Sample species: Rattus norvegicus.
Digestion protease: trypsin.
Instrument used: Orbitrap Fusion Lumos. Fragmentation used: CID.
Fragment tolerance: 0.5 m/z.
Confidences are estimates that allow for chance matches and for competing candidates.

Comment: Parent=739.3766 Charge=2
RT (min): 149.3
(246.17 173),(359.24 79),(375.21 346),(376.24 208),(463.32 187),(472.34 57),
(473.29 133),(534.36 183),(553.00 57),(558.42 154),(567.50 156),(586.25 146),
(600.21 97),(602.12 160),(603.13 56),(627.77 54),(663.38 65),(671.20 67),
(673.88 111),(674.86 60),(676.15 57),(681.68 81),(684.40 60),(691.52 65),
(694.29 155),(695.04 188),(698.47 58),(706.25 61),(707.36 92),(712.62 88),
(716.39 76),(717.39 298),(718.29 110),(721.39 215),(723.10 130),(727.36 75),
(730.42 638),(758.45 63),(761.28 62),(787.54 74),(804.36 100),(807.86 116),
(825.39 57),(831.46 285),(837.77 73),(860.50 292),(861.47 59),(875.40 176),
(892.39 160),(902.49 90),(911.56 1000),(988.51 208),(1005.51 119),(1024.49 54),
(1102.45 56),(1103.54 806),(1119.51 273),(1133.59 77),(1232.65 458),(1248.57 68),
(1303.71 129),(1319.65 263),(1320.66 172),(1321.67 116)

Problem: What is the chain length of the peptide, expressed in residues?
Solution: Peptide length = 11 residues.

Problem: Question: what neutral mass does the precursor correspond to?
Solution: The m/z less the proton mass (1.00728), all multiplied by 2, is 1476.739 Da.

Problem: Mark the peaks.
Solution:
* 246.17 = y2+ +AR
* 375.21 = y3+ +E
* 761.28 = y7+
* 892.39 = y8+ +M
* 1005.51 = y9+ +L
* 1119.51 = y10+ +N
* 359.24 = b1+ +[TMT6plex]-E
* 473.29 = b2+ +N
* 717.39 = b4+ +LM
* 804.36 = b5+ +S
* 875.40 = b6+ +A
* 988.51 = b7+ +L
* 1103.54 = b8+ +D
* 1232.65 = b9+ +E
* 1303.71 = b10+ +A
* 472.34 = y4-H2O+
* 1102.45 = y10-NH3+
* 558.42 = a3+
* 586.25 = b3+ or y5-NH3+
* 730.42 = precursor-H2O++
* 718.29 = b4+ isotope

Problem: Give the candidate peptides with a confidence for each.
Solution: [TMT6plex]-ENLMSALDEAR (prob. 0.99)

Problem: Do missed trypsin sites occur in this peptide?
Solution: Missed cleavages: none.